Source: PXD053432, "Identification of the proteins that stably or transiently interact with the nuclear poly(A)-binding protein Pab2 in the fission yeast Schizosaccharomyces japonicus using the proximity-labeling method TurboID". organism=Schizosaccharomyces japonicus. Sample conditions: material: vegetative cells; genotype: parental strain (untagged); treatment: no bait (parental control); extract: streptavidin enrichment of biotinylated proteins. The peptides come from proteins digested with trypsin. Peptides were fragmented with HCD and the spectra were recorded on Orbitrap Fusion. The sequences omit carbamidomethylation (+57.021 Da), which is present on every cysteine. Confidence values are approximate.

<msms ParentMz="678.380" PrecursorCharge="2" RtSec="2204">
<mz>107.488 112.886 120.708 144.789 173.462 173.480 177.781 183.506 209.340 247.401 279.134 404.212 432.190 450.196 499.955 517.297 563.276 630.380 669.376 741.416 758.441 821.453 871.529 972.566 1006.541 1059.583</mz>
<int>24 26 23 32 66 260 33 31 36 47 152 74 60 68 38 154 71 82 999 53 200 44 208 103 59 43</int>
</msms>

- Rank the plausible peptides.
  QPASTIQILGAEK [99%]

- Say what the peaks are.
  404.212 y4; 517.297 y5; 630.380 y6; 669.376 parent-H2O^2; 741.416 y7-NH3; 758.441 y7; 821.453 b8-H2O; 871.529 y8; 972.566 y9

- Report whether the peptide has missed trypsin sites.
  None were missed.

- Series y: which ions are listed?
  y4, y5, y6, y7, y8 and y9.